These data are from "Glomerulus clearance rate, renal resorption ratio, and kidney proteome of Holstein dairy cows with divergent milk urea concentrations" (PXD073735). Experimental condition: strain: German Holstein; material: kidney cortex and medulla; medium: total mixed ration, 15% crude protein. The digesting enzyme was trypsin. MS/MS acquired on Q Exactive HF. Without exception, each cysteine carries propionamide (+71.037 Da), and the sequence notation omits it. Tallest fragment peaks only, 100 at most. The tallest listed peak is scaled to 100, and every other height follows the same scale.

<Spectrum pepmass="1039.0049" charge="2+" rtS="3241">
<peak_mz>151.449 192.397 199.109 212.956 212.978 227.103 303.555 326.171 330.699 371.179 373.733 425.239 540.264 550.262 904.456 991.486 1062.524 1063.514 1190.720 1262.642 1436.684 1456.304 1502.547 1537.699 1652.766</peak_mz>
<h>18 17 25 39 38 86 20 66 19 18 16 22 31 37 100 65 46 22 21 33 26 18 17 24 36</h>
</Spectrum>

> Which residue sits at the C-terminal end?
Lysine, written K.

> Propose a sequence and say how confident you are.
{"PEVVDTCSLASPASVCQTK": "99%"}

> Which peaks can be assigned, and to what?
904.46 y8, 227.10 b2, 326.17 b3, 991.49 y9, 1062.52 y10, 550.26 y4, 1652.77 y15, 1262.64 y12, 540.26 b5, 1436.68 y13, 199.11 a2, 425.24 b4

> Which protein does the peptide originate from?
Leukotriene A-4 hydrolase (LTA4H, Q3SZH7), residues 2 to 20.